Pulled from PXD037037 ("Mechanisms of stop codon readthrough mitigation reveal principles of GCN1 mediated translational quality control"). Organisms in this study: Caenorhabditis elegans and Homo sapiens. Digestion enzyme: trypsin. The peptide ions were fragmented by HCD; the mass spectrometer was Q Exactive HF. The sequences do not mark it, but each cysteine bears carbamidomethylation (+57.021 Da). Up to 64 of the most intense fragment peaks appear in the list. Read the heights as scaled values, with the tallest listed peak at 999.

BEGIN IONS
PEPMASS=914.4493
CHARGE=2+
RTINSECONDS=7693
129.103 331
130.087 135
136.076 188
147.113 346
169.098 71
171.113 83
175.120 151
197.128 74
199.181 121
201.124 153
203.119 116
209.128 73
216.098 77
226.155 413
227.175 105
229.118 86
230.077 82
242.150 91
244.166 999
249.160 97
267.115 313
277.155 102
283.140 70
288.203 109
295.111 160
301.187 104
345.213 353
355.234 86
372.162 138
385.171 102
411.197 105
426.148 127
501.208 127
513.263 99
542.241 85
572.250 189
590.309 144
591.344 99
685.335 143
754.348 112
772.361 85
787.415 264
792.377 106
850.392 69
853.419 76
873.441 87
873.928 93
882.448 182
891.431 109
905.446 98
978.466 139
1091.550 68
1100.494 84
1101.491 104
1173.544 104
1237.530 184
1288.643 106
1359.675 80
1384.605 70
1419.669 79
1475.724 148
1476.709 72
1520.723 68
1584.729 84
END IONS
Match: KPTADSM(+15.99)DFLDFVTPK
Match probability: 0.99
Modified residues: oxidation on M7 | Elemental formula: C82H126N18O27S | Matched intensity: 43% | Source protein: Nucleolar protein 16 (CELE_F49E2.5, A0A4V0IKJ7) | Location: 692-707 | Measured neutral mass: 1826.884 Da | Residues whose order the peaks leave open: T3-D5, S6-D11
Peak labels: 129.103 [y1-H2O] | 130.087 [y1-NH3] | 147.113 [y1] | 209.128 [b2-NH3] | 226.155 [b2] | 244.166 [y2] | 345.213 [y3] | 385.171 [int. PTAD] | 513.263 [b5] | 591.344 [y5] | 850.392 [y15^2] | 882.448 [precursor-CH4SO^2] | 905.446 [precursor-H2O^2] | 1173.544 [b11-CH4SO] | 1237.530 [b11] | 1384.605 [b12] | 1419.669 [b13-CH4SO] | 1520.723 [b14-CH4SO] | 1584.729 [b14]